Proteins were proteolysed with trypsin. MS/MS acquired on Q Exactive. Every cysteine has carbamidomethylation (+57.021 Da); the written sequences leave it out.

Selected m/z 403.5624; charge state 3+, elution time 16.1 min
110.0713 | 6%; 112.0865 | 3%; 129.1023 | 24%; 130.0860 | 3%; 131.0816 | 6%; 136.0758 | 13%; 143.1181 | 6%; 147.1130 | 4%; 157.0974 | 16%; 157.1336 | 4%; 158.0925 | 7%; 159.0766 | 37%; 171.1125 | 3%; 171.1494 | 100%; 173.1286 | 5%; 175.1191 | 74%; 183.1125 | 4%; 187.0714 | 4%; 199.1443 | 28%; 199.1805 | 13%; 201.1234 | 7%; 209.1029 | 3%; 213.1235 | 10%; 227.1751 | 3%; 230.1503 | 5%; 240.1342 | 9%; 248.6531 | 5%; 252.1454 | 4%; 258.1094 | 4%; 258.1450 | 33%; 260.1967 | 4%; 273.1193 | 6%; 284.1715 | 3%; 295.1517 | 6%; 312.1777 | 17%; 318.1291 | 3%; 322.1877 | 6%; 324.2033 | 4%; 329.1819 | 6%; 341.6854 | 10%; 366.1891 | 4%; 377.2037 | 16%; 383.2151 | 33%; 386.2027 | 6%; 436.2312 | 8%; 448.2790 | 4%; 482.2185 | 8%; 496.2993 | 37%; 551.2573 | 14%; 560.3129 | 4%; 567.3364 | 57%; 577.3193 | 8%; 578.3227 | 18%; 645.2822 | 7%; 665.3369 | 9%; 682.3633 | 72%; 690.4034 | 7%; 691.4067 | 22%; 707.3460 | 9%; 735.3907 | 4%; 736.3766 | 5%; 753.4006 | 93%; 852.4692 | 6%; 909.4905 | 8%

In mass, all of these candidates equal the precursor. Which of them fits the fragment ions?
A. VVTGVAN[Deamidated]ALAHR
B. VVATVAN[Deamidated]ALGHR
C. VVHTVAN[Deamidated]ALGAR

The answer is VVTGVAN[Deamidated]ALAHR, option A. The b and y ion matches total 14 for A, 3 for B and 2 for C.

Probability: 0.99
Interpreted peaks:
  110.0713 H immonium
  112.0865 R-NH3 immonium
  129.1023 int(GV-CO)
  131.0816 int(TG-CO)
  143.1181 int(VA-CO)
  157.0974 int(GV)
  158.0925 y1-NH3
  159.0766 int(TG)
  171.1125 int(VA)
  171.1494 a2
  173.1286 int(VT-CO)
  175.1191 y1
  183.1125 int(VT-H2O)
  187.0714 int(AN[Deamidated])
  199.1443 b2
  201.1234 int(VT)
  209.1029 int(AH)
  240.1342 int(VTG-H2O)
  248.6531 y4^2+
  258.1094 int(AN[Deamidated]A)
  258.1450 int(VTG)
  284.1715 y5^2+
  295.1517 y2-NH3
  312.1777 y2
  322.1877 int(LAH)
  329.1819 int(TGVA)
  341.6854 y6^2+
  366.1891 y3-NH3
  377.2037 y7^2+
  383.2151 y3
  496.2993 y4
  567.3364 y5
  665.3369 y6-NH3
  682.3633 y6
  736.3766 y7-NH3
  753.4006 y7
  852.4692 y8
  909.4905 y9